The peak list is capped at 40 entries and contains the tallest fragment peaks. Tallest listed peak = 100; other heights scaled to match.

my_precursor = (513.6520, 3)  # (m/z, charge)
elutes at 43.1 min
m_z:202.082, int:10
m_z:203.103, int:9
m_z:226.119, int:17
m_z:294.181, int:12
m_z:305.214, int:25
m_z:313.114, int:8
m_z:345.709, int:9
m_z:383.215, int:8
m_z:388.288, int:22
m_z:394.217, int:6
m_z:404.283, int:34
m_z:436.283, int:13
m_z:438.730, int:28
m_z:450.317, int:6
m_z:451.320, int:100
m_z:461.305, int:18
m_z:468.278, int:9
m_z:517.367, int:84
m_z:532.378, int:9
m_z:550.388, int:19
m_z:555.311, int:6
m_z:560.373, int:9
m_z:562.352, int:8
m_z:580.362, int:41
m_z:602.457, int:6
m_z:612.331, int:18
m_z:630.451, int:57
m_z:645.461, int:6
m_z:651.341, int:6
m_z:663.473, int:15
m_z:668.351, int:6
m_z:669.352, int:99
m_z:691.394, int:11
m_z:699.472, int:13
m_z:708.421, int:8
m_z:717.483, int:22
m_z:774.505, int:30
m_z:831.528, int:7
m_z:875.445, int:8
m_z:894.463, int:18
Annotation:
202.082,internal SN
305.214,tag ion
345.709,y3-H2O++
404.283,b1
451.320,y1
517.367,b2
562.352,y2-H2O
580.362,y2
602.457,a3
630.451,b3
691.394,y3-NH3
699.472,b4-H2O
708.421,y3
717.483,b4
831.528,b5
Best hit: [TMTpro]-VLISNQEK[TMTpro]
Match confidence: 0.99
Runners-up: -
Molecular formula: C56[13C]14H121N13[15N]4O20 | Theoretical neutral mass: 1537.9325 Da | Precursor mass error: +1.1 ppm | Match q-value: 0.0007 | Measured neutral mass: 1537.934 Da | Peptide ends: one end was not made by the enzyme

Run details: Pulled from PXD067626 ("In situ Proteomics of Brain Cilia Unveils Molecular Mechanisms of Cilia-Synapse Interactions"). The origin of the sample is Mus musculus. Sample details: extract: streptavidin-enriched biotinylated proteins; fraction: fraction 8. Digestion protease: trypsin. The data were collected using HCD fragmentation.